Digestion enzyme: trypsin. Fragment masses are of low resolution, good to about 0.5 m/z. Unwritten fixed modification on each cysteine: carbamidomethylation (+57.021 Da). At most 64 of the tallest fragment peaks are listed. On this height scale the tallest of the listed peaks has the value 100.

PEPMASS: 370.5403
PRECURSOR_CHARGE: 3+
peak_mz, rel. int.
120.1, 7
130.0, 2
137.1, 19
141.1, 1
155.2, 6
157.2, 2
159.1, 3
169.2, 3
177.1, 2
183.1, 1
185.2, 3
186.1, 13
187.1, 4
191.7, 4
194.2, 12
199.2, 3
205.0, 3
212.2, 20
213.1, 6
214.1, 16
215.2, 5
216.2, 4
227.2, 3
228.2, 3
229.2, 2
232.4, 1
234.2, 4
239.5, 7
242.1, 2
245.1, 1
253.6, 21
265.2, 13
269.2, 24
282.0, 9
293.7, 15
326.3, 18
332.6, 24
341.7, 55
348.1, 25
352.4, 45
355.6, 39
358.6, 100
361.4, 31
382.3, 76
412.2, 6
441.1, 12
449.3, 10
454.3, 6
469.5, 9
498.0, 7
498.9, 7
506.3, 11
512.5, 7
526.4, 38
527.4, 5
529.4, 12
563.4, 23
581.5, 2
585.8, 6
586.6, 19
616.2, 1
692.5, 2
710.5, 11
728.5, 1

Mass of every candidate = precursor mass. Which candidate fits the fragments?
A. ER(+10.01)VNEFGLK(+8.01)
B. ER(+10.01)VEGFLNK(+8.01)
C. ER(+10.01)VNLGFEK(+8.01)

ER(+10.01)VEGFLNK(+8.01), listed as B. Number of matched b and y ions: 2 for A, 11 for B and 4 for C.

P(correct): 98%
Peak annotations: 120.1 [imm(F)]; 137.1 [y1-H2O]; 155.2 [y1]; 191.7 [y3(2+)]; 253.6 [b4-H2O(2+)]; 265.2 [y4(2+)]; 269.2 [y2]; 293.7 [y5(2+)]; 358.6 [y6(2+)]; 382.3 [y3]; 469.5 [b8-H2O(2+)]; 506.3 [b4-H2O]; 529.4 [y4]; 563.4 [b5-H2O]; 581.5 [b5]; 586.6 [y5]; 710.5 [b6-H2O]